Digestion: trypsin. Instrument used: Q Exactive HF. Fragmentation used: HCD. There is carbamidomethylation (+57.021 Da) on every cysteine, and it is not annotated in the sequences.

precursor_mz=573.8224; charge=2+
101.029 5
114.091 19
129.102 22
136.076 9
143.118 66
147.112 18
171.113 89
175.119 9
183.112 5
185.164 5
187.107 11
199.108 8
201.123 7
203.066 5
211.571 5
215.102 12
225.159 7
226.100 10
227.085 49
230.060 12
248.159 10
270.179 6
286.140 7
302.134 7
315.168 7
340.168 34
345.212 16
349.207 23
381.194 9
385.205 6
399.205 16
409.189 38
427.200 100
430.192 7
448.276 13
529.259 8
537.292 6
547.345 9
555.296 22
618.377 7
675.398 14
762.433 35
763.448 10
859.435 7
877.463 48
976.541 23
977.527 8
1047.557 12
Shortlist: {"VAVDSGAVVTTK": "99%"}
Mods: none; Chemical formula: C49H87N13O18; Calculated monoisotopic mass: 1145.6292 Da; Error: +0.9 ppm; Bond coverage: 11 of 11; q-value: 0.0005; Measured neutral mass: 1145.630 Da
Matched peaks: 147.112 is y1 +K, 248.159 is y2 +T, 349.207 is y3 +T, 448.276 is y4 +V, 547.345 is y5 +V, 618.377 is y6 +A, 675.398 is y7 +G, 762.433 is y8 +S, 877.463 is y9 +D, 976.541 is y10 +V, 1047.557 is y11 +A, 171.113 is b2 +VA, 270.179 is b3 +V, 385.205 is b4 +D, 529.259 is b6 +SG, 129.102 is y1-H2O, 859.435 is y9-H2O, 143.118 is a2, 183.112 is int(VT-H2O), 187.107 is int(VD-CO), 201.123 is int(VT), 203.066 is int(DS), 215.102 is int(VD), 286.140 is int(AVD), 302.134 is int(VDS)